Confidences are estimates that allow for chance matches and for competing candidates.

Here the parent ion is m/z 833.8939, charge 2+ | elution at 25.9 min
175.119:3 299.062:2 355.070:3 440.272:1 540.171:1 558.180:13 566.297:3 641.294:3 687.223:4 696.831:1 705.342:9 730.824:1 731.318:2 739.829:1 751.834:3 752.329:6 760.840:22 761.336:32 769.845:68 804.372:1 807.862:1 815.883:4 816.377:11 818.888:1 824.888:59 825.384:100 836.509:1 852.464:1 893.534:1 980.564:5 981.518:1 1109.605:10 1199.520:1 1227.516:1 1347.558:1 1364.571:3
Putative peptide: QEYDESGPSIVHRK with a sodium ion in place of a proton (+21.982 Da) (unlocalised) (prob. 90%)
Fragment matches: 440.272: y3, 540.171: b4-H2O, 558.180: b4, 687.223: b5, 751.834: b13-H2O++, 752.329: b13-NH3++, 760.840: b13++, 761.336: b13++ 13C, 824.888: precursor-H2O++, 825.384: precursor-NH3++, 836.509: y7, 893.534: y8, 980.564: y9, 1109.605: y10, 1199.520: a11, 1227.516: b11, 1347.558: b12-NH3, 1364.571: b12

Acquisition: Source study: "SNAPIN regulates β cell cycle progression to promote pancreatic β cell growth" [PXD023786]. Derived from Mus musculus. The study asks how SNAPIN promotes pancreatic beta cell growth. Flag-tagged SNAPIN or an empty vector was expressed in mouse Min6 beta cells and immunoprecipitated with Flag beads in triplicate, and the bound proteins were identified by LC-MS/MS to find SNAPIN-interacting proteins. Sample details: strain: Min6; material: pancreatic beta cell line cells; treatment: anti-Flag pull-down; extract: Flag immunoprecipitation eluate. Proteolysis: trypsin. Spectra were recorded on Orbitrap Fusion Lumos using HCD fragmentation.